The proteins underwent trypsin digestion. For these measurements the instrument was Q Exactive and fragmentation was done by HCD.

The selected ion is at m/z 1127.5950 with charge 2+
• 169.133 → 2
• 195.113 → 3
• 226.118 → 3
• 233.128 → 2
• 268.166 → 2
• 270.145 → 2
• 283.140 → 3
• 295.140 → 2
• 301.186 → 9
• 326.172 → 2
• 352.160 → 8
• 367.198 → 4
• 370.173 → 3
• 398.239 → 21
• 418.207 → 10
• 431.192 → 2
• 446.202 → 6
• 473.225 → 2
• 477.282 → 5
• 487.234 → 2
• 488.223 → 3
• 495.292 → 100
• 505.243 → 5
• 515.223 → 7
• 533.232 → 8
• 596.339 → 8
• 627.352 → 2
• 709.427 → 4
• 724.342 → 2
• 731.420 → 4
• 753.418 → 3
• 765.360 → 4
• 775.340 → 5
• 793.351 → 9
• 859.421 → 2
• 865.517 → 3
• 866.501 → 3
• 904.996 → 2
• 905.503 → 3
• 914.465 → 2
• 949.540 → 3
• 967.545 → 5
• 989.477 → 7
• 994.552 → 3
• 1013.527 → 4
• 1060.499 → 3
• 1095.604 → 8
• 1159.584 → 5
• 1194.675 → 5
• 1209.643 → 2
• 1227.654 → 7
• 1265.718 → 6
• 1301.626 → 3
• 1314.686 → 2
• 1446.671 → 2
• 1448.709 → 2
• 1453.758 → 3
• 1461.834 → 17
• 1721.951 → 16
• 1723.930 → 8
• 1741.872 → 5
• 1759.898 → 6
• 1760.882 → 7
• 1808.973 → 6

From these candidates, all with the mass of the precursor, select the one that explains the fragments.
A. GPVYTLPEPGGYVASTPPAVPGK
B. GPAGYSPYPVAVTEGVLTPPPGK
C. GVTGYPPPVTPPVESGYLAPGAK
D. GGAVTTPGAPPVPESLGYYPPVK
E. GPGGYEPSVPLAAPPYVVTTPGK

B - GPAGYSPYPVAVTEGVLTPPPGK.

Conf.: 99%
Annotated peaks: 301.186 y3; 398.239 y4; 495.292 y5; 596.339 y6; 709.427 y7; 865.517 y9; 994.552 y10; 1095.604 y11; 1194.675 y12; 1265.718 y13; 1461.834 y15; 731.420 y15++; 1721.951 y17; 1808.973 y18; 904.996 y18++; 226.118 b3; 283.140 b4; 446.202 b5; 533.232 b6; 793.351 b8; 989.477 b10; 1060.499 b11; 1159.584 b12; 1446.671 b15; 1759.898 b18; 515.223 b6-H2O; 775.340 b8-H2O; 1741.872 b18-H2O; 418.207 a5; 505.243 a6; 765.360 a8; 195.113 internal-PP; 268.166 internal-PVA; 627.352 internal-PYPVAV; 905.503 y18++ isotope